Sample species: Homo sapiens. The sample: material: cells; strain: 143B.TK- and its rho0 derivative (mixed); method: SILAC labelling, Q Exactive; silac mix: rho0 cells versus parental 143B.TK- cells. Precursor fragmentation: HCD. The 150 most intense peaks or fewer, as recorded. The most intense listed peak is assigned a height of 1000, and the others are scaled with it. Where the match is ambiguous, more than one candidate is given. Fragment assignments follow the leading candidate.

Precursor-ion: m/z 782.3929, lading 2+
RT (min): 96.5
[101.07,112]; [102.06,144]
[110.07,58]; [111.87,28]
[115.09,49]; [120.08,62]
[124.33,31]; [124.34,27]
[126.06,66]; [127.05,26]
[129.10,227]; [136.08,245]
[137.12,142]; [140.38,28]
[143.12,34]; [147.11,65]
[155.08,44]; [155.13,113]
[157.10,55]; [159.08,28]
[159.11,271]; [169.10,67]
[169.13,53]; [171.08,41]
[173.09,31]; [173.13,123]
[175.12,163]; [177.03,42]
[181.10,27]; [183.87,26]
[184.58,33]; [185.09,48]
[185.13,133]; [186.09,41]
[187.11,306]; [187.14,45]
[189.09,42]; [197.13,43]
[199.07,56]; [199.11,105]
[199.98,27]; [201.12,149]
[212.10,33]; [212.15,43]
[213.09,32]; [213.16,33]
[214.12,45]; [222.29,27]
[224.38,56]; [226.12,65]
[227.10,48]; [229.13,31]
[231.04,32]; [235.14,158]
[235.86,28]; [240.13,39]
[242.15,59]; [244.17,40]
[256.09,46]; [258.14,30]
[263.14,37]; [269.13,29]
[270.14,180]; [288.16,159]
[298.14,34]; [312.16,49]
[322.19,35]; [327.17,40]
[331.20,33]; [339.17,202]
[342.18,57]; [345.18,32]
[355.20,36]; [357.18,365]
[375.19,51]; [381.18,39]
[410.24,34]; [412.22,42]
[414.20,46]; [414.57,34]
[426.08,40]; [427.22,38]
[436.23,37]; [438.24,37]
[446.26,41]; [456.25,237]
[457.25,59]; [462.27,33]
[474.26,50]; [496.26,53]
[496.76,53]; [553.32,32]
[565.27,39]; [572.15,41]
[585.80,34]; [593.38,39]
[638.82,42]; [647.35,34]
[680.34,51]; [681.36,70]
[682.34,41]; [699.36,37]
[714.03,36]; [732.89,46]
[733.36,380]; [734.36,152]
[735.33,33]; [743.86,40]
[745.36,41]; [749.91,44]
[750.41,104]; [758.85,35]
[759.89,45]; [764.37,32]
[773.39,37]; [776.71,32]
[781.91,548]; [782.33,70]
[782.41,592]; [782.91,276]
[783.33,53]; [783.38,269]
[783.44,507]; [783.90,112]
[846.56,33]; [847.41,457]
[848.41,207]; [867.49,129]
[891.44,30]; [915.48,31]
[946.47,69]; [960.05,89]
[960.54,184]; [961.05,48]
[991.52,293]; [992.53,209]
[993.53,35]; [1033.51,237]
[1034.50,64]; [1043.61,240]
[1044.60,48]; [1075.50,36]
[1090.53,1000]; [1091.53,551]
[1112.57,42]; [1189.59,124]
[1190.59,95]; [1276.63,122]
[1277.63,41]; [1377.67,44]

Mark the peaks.
102.06	imm. E
120.08	imm. F
129.10	VG-CO internal
157.10	VG internal
159.11	a2+
169.10	b2-H2O+
171.08	TS-H2O internal
173.13	VT-CO internal
175.12	y1+
187.11	b2+
189.09	TS internal
201.12	VT internal
212.10	NP internal
214.12	VN internal
270.14	b3-H2O+
288.16	b3+
298.14	PAE internal
322.19	y2+
345.18	TSVG internal
357.18	b4-H2O+
375.19	b4+
436.23	y3+
446.26	a5+
456.25	b5-H2O+
457.25	b5-H2O+ 13C
474.26	b5+
638.82	y12++
680.34	y13-H2O++
699.36	b8-H2O+
733.36	y6+
734.36	y6+ 13C
773.39	parent-H2O++
847.41	y7+
848.41	y7+ 13C
946.47	y8+
1033.51	y9+
1034.50	y9+ 13C
1090.53	y10+
1091.53	y10+ 13C
1189.59	y11+
1190.59	y11+ 13C
1276.63	y12+
1277.63	y12+ 13C
1377.67	y13+

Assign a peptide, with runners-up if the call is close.
  SVTSVGSVNPAENFR	99%

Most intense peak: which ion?
m/z: 1090.53 | Ion: y10+ | Description: the last 10 residues (GSVNPAENFR), charge 1+

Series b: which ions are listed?
b2, b3, b4 and b5.

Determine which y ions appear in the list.
y1, y2, y3, y6, y7, y8, y9, y10, y11, y12 and y13.

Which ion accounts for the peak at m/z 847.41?
The ion y7+ gives the peak at m/z 847.41; it corresponds to the last 7 residues (NPAENFR), charge 1+.